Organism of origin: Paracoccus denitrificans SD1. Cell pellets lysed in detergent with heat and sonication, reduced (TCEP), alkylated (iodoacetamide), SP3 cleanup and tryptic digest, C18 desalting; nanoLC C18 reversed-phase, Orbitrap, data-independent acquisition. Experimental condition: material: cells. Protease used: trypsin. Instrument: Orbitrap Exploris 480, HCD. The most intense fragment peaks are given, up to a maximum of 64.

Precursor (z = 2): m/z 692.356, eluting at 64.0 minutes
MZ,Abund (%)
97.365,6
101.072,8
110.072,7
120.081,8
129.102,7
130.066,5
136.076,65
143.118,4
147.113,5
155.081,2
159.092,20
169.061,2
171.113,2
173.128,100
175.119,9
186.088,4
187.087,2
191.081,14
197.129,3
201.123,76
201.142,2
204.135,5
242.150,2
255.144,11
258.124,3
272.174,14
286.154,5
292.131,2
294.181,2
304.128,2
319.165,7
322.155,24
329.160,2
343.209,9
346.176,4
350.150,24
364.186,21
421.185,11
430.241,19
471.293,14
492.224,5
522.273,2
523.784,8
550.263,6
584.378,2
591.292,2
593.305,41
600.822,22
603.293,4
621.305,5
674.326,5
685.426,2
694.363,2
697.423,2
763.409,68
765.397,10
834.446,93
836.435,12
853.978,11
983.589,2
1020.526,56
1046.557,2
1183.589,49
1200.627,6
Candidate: TVYWAAVYSAPR (99%)
Mods: none; Monoisotopic mass: 1382.6983 Da; Matched intensity: 79%; Bonds covered: 9 of 11; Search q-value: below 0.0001; Protein match: Allergen V5/Tpx-1 family protein (Pden_2003, A1B3K1); Location: 129-140; Neutral mass: 1382.697 Da
Peak identities:
a2: 173.128
y8: 834.446
b2: 201.123
y7: 763.409
imm(Y): 136.076
y9: 1020.526
y10: 1183.589
y5: 593.305
internal YW: 350.150
internal YW-CO: 322.155
b3: 364.186
imm(W): 159.092
y4: 430.241
y2: 272.174
y2-NH3: 255.144
internal YWA: 421.185
y3: 343.209
y1: 175.119
b4: 550.263
b6-H2O: 674.326
internal YWAA: 492.224
b5: 621.305
b3-H2O: 346.176
b5-H2O: 603.293
internal AV-CO: 143.118
internal WA: 258.124
internal AAV: 242.150
internal WAA: 329.160
a4: 522.273
internal AV: 171.113